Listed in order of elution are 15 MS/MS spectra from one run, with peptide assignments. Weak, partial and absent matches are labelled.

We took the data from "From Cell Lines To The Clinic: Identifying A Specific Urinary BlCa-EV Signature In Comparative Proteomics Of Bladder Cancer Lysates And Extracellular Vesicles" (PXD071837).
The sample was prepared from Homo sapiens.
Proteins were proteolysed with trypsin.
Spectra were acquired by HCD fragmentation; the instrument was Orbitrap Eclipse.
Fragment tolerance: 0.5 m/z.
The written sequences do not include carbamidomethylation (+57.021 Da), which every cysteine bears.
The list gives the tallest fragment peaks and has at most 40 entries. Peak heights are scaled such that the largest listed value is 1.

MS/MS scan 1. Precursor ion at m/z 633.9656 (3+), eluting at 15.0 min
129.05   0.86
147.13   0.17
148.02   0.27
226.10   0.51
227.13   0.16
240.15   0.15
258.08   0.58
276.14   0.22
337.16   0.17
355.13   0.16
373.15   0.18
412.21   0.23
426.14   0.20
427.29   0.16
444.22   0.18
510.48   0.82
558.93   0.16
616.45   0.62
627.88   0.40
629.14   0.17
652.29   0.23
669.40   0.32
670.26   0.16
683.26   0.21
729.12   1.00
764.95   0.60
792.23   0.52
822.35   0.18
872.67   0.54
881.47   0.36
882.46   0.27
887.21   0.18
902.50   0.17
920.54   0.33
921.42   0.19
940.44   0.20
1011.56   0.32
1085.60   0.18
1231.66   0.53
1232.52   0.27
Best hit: [+27.9949]-KTDAPQPDVKEEEEEK
How sure: 85%
Elemental formula: C79H126N20O34; Source protein: Calnexin (CANX, P27824)
Assignments: 129.05 a1 or y1-H2O; 147.13 y1; 240.15 b2-H2O; 258.08 b2; 276.14 y2; 355.13 b3-H2O; 373.15 b3; 426.14 b4-H2O; 444.22 b4; 510.48 y8++; 558.93 y9-H2O++; 616.45 y10++; 652.29 b6-NH3; 669.40 b6; 670.26 b6 M+1; 729.12 y12++; 792.23 y6; 822.35 y14++; 872.67 y15++; 881.47 b8; 902.50 y7-H2O; 920.54 y7; 921.42 y7 M+1; 1231.66 y10; 1232.52 y10 M+1

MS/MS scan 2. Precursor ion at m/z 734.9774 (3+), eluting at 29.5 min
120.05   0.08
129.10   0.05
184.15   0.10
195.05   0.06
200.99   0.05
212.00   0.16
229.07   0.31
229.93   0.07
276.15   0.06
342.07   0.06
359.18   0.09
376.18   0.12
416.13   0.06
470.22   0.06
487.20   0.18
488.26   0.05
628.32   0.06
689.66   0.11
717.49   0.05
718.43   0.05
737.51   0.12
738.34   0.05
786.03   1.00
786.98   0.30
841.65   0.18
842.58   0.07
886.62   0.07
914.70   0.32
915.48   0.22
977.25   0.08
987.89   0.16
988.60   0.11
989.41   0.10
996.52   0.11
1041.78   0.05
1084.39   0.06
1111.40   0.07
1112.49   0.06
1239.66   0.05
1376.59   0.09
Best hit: NNFGAEPPHQN[+0.9840]GECYPNEK
How sure: 90%
Elemental formula: C93H131N27O34S; Source protein: Heat shock protein 105 kDa (HSPH1, Q92598)
Assignments: 120.05 immonium F; 129.10 y1-H2O; 200.99 a2; 212.00 b2-NH3; 229.07 b2; 276.15 y2; 359.18 b3-NH3; 376.18 b3; 416.13 b4-NH3; 487.20 y4; 488.26 y4 M+1; 737.51 y12++; 786.03 y13++; 841.65 y14-H2O++ or y14-NH3++; 914.70 y16++; 987.89 y17++; 996.52 y8; 1111.40 y9; 1112.49 y9 M+1; 1239.66 y10; 1376.59 y11

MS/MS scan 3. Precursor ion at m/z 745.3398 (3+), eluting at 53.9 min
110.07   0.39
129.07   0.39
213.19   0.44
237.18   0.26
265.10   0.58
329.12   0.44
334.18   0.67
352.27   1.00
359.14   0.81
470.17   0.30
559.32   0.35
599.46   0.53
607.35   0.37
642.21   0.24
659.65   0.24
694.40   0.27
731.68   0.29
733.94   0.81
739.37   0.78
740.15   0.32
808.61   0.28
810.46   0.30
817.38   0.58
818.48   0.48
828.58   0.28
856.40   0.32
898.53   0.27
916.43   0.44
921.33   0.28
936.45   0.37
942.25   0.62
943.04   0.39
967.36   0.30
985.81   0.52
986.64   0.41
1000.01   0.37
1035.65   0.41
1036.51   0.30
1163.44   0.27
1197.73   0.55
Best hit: [+27.9949]-VHSPSGAVEECHVSELEPDK
How sure: 40%
Assignments: 110.07 immonium H; 129.07 y1-H2O; 237.18 a2; 265.10 b2; 352.27 b3; 359.14 y3; 470.17 y4-H2O; 607.35 y10++; 659.65 b12++; 739.37 prec-H2O+++; 808.61 b15-H2O++; 817.38 y7; 898.53 y8-H2O; 916.43 y8; 942.25 y17++; 985.81 y18++; 1163.44 b11-H2O

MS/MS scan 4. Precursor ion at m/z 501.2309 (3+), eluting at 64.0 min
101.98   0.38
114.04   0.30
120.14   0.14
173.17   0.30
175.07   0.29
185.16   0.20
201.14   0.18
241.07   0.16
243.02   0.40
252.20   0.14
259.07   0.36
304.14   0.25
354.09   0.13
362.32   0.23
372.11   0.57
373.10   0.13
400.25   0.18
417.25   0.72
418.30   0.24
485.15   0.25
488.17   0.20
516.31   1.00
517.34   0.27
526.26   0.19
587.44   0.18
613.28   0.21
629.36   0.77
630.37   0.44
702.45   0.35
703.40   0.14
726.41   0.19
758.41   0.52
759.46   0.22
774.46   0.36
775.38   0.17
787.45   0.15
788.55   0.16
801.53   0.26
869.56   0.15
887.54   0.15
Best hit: LEEEEAVSPEDPR at M+2
How sure: 90%
Elemental formula: C62H98N16O27; Source protein: Zinc finger and SCAN domain-containing protein 10 (ZSCAN10, Q96SZ4)
Assignments: 175.07 y1; 243.02 b2; 354.09 b3-H2O; 372.11 b3; 373.10 b3 M+1; 400.25 y7++; 516.31 y4; 517.34 y4 M+1; 613.28 y5; 629.36 y11++; 887.54 b8

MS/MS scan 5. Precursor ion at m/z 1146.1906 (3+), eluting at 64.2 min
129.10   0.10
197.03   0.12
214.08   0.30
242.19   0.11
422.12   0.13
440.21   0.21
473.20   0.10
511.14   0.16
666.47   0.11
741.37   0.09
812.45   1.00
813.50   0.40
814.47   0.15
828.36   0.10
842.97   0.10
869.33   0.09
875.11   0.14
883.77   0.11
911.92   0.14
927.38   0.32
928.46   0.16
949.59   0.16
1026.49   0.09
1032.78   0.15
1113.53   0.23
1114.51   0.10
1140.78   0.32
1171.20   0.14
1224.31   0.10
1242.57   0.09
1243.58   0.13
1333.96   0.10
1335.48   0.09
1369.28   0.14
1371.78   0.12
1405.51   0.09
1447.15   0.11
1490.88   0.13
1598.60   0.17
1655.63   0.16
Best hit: QLSQATAAATNHTTDN[+0.9840]GVGPEEESVDPNQYYK
How sure: 30%
Not ruled out: QLSQATAAATNHTTDNGVGPEEESVDPN[+0.9840]QYYK [10%]; QLSQATAAATNHTTDNGVGPEEESVDPNQYYK at M+1 [10%]
Assignments, taking the likeliest candidate: 129.10 y1-H2O; 214.08 a2; 242.19 b2; 440.21 b4-NH3; 473.20 y3; 812.45 y6; 813.50 y6 M+1; 828.36 y14++; 911.92 b19-NH3++ or b19-H2O++; 927.38 y7; 928.46 y7 M+1; 1026.49 y8; 1113.53 y9; 1114.51 y9 M+1; 1242.57 y10; 1333.96 y24++; 1369.28 y25++; 1371.78 y11; 1490.88 y28++; 1598.60 y30++

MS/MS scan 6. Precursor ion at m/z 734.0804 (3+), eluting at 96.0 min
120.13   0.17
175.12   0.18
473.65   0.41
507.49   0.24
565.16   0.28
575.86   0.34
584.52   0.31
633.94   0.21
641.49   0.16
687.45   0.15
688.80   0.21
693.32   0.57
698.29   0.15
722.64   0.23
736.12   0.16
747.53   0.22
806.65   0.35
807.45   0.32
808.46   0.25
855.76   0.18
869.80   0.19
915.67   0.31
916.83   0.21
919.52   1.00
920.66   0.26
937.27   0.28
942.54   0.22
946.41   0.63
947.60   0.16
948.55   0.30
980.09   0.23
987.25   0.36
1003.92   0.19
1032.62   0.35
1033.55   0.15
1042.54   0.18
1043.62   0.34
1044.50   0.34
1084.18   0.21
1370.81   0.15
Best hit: no reliable match

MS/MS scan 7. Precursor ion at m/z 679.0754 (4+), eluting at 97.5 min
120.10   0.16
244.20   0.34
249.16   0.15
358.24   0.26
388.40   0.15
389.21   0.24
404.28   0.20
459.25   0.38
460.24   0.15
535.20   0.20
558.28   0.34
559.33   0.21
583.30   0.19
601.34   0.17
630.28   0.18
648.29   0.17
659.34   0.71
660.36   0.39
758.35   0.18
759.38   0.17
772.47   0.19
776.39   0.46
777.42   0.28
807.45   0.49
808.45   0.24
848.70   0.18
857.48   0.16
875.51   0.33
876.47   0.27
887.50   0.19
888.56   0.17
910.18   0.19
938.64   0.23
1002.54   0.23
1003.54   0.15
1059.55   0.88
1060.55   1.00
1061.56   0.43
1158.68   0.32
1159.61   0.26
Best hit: IKGEFMTCSNDATVRTWEVENPK at M+1
How sure: 45%
Assignments: 120.10 immonium F; 244.20 y2; 358.24 y3; 404.28 b7++; 558.28 b5-NH3; 807.45 b7; 808.45 b7 M+1; 1002.54 y8; 1003.54 y8 M+1; 1060.55 y18-H2O++; 1158.68 y9; 1159.61 y9 M+1

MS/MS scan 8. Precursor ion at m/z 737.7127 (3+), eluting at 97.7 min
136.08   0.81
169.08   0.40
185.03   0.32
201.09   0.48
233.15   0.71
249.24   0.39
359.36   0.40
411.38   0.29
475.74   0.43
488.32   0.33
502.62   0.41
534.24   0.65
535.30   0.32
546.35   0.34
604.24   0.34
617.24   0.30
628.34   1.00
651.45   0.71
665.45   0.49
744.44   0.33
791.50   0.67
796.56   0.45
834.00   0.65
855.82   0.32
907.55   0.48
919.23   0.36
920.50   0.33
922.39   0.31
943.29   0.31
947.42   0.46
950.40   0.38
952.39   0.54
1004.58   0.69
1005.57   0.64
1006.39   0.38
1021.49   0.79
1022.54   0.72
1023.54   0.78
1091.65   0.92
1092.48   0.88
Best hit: [+27.9949]-LGHVVMGNNAVSPYQQVIEK
How sure: 45%
Assignments: 136.08 immonium Y; 475.74 b9++; 488.32 y4; 534.24 b5; 546.35 y9++; 604.24 b12++; 665.45 b6; 744.44 y6; 907.55 y7; 950.40 b9; 1004.58 y8; 1021.49 b10; 1091.65 y9

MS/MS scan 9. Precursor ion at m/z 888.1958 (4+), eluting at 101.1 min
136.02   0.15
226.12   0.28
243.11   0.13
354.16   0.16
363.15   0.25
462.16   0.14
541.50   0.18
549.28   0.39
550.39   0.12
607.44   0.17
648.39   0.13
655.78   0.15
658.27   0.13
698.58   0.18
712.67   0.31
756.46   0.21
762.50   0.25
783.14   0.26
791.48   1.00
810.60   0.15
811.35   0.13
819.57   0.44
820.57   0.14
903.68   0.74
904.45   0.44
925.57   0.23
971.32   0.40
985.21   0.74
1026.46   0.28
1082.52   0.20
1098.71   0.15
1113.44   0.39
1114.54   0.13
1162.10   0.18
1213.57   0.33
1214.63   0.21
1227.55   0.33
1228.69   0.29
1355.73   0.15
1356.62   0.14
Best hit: VNPSDRYHLMPIITPAYPQQNSTYNVSVSTR at M+1
How sure: 50%
Not ruled out: VNPSDRYHLMPIITPAYPQQN[+0.9840]STYNVSVSTR [15%]; VNPSDRYHLMPIITPAYPQQ[+0.9840]NSTYNVSVSTR [15%]; VNPSDRYHLMPIITPAYPQ[+0.9840]QNSTYNVSVSTR [10%]
Source protein: Poly(A) polymerase alpha (PAPOLA, P51003)
Assignments, taking the likeliest candidate: 136.02 immonium Y; 363.15 y3; 462.16 y4; 549.28 y5; 550.39 y5 M+1; 607.44 b10++; 648.39 y6; 655.78 b11++; 712.67 b12++; 762.50 y7; 819.57 b14++; 903.68 b16++; 925.57 y8; 985.21 b17++; 1026.46 y9; 1082.52 b9; 1113.44 y10; 1114.54 y10 M+1; 1213.57 b10; 1214.63 b10 M+1; 1227.55 y11; 1228.69 y11 M+1; 1355.73 y12; 1356.62 y12 M+1

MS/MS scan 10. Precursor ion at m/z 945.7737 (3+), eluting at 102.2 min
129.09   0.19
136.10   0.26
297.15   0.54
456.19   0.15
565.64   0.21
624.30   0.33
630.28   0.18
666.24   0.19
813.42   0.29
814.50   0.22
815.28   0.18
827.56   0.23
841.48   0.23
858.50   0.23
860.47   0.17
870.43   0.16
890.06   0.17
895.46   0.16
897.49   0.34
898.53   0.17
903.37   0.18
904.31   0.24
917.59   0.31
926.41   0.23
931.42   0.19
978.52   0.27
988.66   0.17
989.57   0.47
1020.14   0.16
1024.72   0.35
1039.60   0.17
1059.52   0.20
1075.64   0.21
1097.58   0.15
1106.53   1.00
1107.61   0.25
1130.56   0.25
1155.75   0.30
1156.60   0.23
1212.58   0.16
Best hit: RAVEFQEAQAYADDN[+0.9840]SLLFMETSAK
How sure: 75%
Not ruled out: RAVEFQEAQAYADDNSLLFMETSAK at M+1 [10%]
Source protein: Ras-related protein Rab-5C (RAB5C, P51148)
Assignments, taking the likeliest candidate: 129.09 a1 or y1-H2O; 136.10 immonium Y; 456.19 b4; 565.64 b10++; 666.24 y6; 813.42 y7; 860.47 b7; 890.06 b16-H2O++; 926.41 y8; 931.42 b8; 988.66 y18++; 1039.60 y9; 1059.52 b9; 1130.56 b10

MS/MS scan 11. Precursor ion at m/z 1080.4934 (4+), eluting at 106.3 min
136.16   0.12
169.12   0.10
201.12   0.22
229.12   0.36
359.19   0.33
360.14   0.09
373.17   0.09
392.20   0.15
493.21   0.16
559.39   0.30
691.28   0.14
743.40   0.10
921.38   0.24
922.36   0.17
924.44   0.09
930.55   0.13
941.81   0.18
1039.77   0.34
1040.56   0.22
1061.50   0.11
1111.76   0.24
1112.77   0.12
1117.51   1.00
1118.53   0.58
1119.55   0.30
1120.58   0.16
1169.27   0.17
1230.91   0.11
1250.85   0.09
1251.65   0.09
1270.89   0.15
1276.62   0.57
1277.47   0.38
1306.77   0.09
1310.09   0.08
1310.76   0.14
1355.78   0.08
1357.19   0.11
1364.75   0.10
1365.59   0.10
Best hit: none found

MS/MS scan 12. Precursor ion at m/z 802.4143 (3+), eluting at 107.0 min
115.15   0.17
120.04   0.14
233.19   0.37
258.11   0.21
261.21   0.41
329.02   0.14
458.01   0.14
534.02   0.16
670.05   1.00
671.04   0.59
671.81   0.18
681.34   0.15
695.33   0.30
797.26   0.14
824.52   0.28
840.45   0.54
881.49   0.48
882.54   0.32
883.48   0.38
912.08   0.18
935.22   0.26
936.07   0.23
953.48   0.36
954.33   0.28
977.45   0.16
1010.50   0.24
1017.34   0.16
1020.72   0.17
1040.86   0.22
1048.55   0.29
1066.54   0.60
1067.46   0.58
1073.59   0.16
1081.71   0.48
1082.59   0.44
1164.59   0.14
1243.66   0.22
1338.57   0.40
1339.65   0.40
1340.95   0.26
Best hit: DANGRPDAVVAKEAWENHRLR at M+1
How sure: 85%
Elemental formula: C102H162N36O32; Source protein: Ubiquitin carboxyl-terminal hydrolase 4 (USP4, Q13107)
Assignments: 258.11 b5++; 534.02 b11++; 670.05 y10++; 695.33 y5; 797.26 b8; 824.52 y6; 840.45 y14++; 977.45 b10-H2O; 1010.50 y7; 1048.55 b11-H2O; 1066.54 b11; 1081.71 y8; 1338.57 y10; 1339.65 y10 M+1

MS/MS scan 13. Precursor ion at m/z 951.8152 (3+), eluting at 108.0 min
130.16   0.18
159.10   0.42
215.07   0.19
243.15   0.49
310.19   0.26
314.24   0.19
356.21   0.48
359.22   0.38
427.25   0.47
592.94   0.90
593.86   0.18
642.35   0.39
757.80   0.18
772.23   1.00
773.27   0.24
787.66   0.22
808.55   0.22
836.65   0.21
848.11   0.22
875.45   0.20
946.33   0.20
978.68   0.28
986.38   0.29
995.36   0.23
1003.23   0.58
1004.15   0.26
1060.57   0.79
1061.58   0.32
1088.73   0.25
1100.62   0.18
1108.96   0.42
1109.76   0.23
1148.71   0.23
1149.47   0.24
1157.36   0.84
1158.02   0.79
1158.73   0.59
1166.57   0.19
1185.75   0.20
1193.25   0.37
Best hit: IEILAPPN[+0.9840]GSVPGDRITFDAFPGEPDK
How sure: 40%
Assignments: 130.16 y1-NH3; 215.07 a2; 243.15 b2; 356.21 b3; 359.22 y3; 642.35 y6; 772.23 y22+++; 1003.23 y19++; 1060.57 y20++; 1108.96 y21++; 1148.71 y22-H2O++; 1157.36 y22++; 1193.25 y23++

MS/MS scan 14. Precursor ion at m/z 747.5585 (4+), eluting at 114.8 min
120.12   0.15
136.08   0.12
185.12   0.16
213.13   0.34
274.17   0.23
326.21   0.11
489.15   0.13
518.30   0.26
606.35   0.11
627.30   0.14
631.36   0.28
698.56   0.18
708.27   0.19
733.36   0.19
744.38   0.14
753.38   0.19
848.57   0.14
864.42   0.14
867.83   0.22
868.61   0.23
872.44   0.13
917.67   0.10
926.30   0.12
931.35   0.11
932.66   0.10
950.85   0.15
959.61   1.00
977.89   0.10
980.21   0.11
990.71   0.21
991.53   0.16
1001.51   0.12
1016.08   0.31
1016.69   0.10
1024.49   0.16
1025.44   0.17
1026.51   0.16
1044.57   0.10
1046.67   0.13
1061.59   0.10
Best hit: MEDSMDMDMS[+79.9663]PLRPQNYLFGCELK
How sure: 75%
Assignments: 120.12 immonium F; 136.08 immonium Y; 606.35 y5; 753.38 y6; 867.83 y14++; 980.21 b16++; 1061.59 b17++

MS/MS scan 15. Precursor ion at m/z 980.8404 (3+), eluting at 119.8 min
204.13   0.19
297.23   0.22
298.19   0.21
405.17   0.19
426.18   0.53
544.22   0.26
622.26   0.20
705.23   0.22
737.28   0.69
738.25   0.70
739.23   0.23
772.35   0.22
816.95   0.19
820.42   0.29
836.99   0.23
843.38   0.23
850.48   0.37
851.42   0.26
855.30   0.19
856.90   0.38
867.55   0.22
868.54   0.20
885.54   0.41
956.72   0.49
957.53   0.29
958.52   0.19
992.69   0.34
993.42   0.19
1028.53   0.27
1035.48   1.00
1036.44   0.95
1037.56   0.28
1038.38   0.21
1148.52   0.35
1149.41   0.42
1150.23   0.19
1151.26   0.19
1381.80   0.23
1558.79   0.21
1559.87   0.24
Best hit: IEAFTPLLAPAQEPVTLLGQIGCDSN[+0.9840]GK
How sure: 40%
Not ruled out: IEAFTPLLAPAQEPVTLLGQ[+0.9840]IGCDSNGK [25%]; IEAFTPLLAPAQ[+0.9840]EPVTLLGQIGCDSNGK [15%]
Localization is not certain.
Assignments, taking the likeliest candidate: 204.13 y2; 297.23 b3-NH3; 426.18 y8++; 544.22 b5-H2O; 738.25 y7; 739.23 y7 M+1; 772.35 b7; 851.42 y8; 867.55 b8-H2O; 885.54 b8; 956.72 b9; 957.53 b9 M+1; 992.69 y19++; 1028.53 y20++; 1036.44 y10; 1037.56 y10 M+1; 1149.41 y11; 1150.23 y11 M+1; 1381.80 b13; 1559.87 y15 or b15-H2O